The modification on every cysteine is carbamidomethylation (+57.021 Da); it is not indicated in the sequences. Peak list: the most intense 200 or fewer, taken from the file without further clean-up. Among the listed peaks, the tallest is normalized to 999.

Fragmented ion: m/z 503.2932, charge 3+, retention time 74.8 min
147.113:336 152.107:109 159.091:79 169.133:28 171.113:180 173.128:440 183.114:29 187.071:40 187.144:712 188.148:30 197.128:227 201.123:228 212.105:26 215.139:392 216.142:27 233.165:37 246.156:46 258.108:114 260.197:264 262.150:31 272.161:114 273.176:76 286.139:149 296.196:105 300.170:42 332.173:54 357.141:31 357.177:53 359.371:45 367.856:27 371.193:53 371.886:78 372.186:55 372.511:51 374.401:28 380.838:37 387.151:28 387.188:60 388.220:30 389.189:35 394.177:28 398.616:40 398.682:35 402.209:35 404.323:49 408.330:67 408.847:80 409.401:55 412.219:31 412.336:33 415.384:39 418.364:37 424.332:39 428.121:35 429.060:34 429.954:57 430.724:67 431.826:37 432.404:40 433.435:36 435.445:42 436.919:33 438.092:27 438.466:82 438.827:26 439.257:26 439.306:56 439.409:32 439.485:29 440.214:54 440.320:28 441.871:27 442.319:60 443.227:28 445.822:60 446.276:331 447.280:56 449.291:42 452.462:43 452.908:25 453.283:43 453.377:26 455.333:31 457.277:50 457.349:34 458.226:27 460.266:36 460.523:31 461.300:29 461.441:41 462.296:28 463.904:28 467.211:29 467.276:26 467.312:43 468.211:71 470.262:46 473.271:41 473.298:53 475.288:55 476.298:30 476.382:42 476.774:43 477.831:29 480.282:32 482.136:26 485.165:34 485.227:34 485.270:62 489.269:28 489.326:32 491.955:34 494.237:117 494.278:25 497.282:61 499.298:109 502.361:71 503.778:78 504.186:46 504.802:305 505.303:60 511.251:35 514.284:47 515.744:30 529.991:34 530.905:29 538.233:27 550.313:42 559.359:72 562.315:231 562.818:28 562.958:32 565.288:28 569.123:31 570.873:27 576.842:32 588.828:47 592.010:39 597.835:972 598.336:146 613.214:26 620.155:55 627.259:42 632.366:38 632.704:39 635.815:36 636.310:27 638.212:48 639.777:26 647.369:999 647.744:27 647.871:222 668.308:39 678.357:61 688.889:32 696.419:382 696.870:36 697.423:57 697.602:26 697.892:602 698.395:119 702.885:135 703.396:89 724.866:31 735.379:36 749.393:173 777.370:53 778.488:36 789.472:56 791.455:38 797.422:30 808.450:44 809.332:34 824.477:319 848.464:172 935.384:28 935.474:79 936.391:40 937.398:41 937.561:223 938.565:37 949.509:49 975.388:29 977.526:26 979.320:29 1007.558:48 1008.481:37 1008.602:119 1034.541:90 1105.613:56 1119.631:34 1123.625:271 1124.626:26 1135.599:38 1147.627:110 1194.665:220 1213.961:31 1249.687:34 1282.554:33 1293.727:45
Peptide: ITVADALQHIWIK
Assignment confidence: 0.99
Next best: none close
Elemental formula: C71H114N18O18; Calculated monoisotopic mass: 1506.8558 Da; Bond coverage: 12 of 12; Protein match: non-specific serine/threonine protein kinase (TGRH88_047930, A0A7J6K188); Protein positions: 1779-1791; Order not shown by the fragments: none
Identified fragments:
147.113,y1
260.197,y2
446.276,y3
559.359,y4
696.419,y5
824.477,y6
937.561,y7
1008.602,y8
1123.625,y9
562.315,y9++
1194.665,y10
597.835,y10++
1293.727,y11
647.369,y11++
697.892,y12++
215.139,b2
949.509,b9
1105.613,y9-H2O
588.828,y10-H2O++
688.889,y12-H2O++
197.128,b2-H2O
296.196,b3-H2O
187.144,a2
171.113,int. VA
173.128,int. TV-CO
183.114,int. TV-H2O
187.071,int. AD
201.123,int. TV
258.108,int. ADA
272.161,int. TVA
286.139,int. VAD
300.170,int. IW
357.177,int. VADA
371.193,int. ADAL
387.188,int. TVAD
550.313,int. HIWI
565.288,int. QHIW
159.091,W immonium
188.148,a2 iso1
216.142,b2 iso1
447.280,y3 iso1
562.818,y9++ iso1
598.336,y10++ iso1
647.871,y11++ iso1
697.423,y5 iso1
698.395,y12++ iso1
938.565,y7 iso1
1124.626,y9 iso1

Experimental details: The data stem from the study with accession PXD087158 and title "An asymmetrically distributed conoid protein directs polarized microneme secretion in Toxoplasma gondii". Origin (species): Toxoplasma gondii ME49. Digestion enzyme: trypsin.